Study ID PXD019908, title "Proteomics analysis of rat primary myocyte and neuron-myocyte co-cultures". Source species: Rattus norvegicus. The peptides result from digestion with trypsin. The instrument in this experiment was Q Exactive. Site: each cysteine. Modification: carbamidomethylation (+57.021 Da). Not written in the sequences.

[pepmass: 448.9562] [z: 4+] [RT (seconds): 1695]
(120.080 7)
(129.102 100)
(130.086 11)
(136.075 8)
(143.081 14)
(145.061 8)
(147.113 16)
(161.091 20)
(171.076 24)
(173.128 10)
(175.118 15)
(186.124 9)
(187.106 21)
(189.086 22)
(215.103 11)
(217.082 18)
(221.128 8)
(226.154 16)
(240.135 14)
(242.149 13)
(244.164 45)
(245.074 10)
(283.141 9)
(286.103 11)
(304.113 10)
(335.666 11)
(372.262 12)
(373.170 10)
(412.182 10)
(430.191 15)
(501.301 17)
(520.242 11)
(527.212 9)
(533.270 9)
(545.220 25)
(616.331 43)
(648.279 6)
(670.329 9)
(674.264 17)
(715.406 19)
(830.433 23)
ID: DGKEDETSTDVDEKPK
Estimated confidence: 99%
Also possible: none close
Theoretical neutral mass: 1791.8010 Da | Matched intensity: 81% | Bond coverage: 10 of 15 | Observed mass: 1791.796 Da | Residues whose order the peaks leave open: D1-E4, T7-T9
Labelled peaks:
129.102	y1-H2O
130.086	y1-NH3
145.061	a2
147.113	y1
161.091	int. TS-CO
171.076	int. TS-H2O
186.124	int. GK
187.106	int. DV-CO
189.086	int. TS
215.103	int. DV
217.082	int. TD
226.154	y2-H2O
242.149	y4-H2O++
244.164	y2
283.141	b3-H2O
286.103	int. STD-H2O
304.113	int. STD
372.262	y3
373.170	int. KED
412.182	b4-H2O
430.191	b4
501.301	y4
527.212	b5-H2O
545.220	b5
616.331	y5
674.264	b6
715.406	y6
830.433	y7